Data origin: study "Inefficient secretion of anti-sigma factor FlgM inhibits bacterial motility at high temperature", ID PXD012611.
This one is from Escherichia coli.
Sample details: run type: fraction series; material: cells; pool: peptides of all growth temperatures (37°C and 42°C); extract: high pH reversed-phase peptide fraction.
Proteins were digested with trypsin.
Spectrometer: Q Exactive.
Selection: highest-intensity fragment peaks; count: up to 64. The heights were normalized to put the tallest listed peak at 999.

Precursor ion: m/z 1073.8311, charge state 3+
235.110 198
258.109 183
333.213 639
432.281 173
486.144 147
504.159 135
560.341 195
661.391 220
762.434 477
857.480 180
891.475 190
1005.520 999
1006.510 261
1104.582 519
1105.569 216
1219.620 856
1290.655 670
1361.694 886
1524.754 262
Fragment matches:
y3: 333.21
y4: 432.28
y6: 560.34
y7: 661.39
y8: 762.43
y9: 891.48
y10: 1005.52
y11: 1104.58
y12: 1219.62
y13: 1290.66
y14: 1361.69
y15: 1524.75
b5: 504.16
b5-H2O: 486.14
internal YA: 235.11
internal AAD: 258.11
Ranked matches:
- GN[Deamidated]DTDTYALKDTN[Deamidated]GNLYAADVNETTGAVSVK, moderate, 70%
- GN[Deamidated]DTDTYALKDTNGN[Deamidated]LYAADVNETTGAVSVK, very low, 10%
The fragments leave the site open.